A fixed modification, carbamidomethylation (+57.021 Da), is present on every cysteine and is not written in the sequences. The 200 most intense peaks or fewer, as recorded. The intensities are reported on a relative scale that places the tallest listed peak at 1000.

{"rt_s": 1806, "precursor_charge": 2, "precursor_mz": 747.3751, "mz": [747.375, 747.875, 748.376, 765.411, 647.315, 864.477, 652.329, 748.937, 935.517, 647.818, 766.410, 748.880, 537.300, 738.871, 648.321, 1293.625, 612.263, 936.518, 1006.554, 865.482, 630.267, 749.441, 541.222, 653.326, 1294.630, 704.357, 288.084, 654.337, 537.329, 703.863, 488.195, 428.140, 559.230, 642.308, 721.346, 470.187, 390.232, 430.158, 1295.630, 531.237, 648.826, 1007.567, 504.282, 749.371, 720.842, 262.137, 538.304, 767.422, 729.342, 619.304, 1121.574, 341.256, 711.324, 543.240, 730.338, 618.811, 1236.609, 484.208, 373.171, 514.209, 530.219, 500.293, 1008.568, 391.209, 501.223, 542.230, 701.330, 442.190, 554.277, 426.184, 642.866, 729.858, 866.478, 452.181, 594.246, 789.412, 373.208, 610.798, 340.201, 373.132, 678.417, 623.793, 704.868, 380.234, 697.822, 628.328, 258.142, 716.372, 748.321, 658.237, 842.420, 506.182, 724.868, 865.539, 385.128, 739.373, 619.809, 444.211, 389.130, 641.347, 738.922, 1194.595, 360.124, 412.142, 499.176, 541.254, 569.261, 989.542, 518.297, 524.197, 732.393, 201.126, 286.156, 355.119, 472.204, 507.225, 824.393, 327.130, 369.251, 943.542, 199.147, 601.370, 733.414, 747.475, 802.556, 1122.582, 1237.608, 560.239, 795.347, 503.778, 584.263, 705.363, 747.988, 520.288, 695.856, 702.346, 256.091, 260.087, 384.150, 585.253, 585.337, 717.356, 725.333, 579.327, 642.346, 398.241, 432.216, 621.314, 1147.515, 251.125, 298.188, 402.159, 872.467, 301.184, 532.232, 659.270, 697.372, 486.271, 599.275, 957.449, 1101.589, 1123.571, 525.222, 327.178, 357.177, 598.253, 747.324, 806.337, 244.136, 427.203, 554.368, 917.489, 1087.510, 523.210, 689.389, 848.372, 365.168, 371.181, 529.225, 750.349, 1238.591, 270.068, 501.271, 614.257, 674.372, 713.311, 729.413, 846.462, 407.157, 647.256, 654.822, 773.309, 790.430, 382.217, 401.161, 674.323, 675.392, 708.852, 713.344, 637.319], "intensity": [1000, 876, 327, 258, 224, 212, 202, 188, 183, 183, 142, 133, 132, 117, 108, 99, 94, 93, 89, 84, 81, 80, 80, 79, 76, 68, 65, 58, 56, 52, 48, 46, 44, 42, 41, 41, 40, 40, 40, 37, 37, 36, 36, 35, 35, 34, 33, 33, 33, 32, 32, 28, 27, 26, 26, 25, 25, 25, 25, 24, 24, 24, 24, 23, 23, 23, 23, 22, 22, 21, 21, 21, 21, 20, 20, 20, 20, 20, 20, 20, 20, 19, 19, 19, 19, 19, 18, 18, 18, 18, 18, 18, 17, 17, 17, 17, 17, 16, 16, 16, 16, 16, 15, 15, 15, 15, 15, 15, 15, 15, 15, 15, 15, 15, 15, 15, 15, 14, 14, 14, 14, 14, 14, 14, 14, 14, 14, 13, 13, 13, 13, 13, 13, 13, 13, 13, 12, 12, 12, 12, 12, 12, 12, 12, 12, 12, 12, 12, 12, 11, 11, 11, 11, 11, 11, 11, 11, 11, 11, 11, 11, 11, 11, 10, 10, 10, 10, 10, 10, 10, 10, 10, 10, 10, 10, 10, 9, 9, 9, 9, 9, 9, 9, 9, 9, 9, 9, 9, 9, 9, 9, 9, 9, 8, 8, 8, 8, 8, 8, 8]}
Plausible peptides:
* SIGDDAAVLDFKDK	confident
Mods: none
Elemental formula: C65H104N16O24
Theoretical neutral mass: 1492.7409 Da
Cleavages seen: 13 of 13
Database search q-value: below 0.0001
Precursor neutral mass: 1492.736 Da
Order not shown by the fragments: none
Ions assigned: 747.375 (prec 2+) | 747.875 (prec 2+ isotope) | 748.376 (prec 2+ 2nd isotope) | 765.411 (y6) | 647.315 (y12 2+) | 864.477 (y7) | 652.329 (y5) | 935.517 (y8) | 647.818 (y12 2+ isotope) | 766.410 (y6 isotope) | 748.880 (prec 2+ 3rd isotope) | 537.300 (y4) | 738.871 (prec-NH3 2+) | 648.321 (y12 2+ 2nd isotope) | 1293.625 (y12) | 612.263 (b7-H2O) | 936.518 (y8 isotope) | 1006.554 (y9) | 865.482 (y7 isotope) | 630.267 (b7) | 541.222 (b6-H2O) | 653.326 (y5 isotope) | 1294.630 (y12 isotope) | 703.863 (y13 2+) | 488.195 (b5) | 559.230 (b6) | 470.187 (b5-H2O) | 390.232 (y3) | 1295.630 (y12 2nd isotope) | 531.237 (a6) | 648.826 (y12 2+ 3rd isotope) | 504.282 (int. LDFK) | 262.137 (y2) | 538.304 (y4 isotope) | 729.342 (b8) | 1121.574 (y10) | 711.324 (b8-H2O) | 618.811 (y11 2+) | 1236.609 (y11) | 373.171 (b4) | 542.230 (b6-H2O isotope) | 866.478 (y7 2nd isotope) | 373.208 (y3-NH3) | 373.132 (int. DDAA) | 258.142 (b3) | 842.420 (b9) | 739.373 (prec-NH3 2+ isotope) | 989.542 (y9-NH3) | 201.126 (b2) | 1122.582 (y10 isotope) | 1237.608 (y11 isotope) | 503.778 (y9 2+) | 957.449 (b10) | 357.177 (int. DAAV) | 917.489 (y8-H2O) | 846.462 (y7-H2O) | 674.323 (b13 2+)

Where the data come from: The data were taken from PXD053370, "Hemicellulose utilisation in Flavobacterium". Organism: Flavobacterium sp. F52. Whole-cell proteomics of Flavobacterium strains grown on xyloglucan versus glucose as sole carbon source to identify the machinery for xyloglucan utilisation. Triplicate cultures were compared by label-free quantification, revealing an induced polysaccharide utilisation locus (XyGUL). The sample: material: whole cells; medium: minimal A medium with glucose. Proteins were cut into peptides with trypsin. The mass spectrometer was Orbitrap Fusion.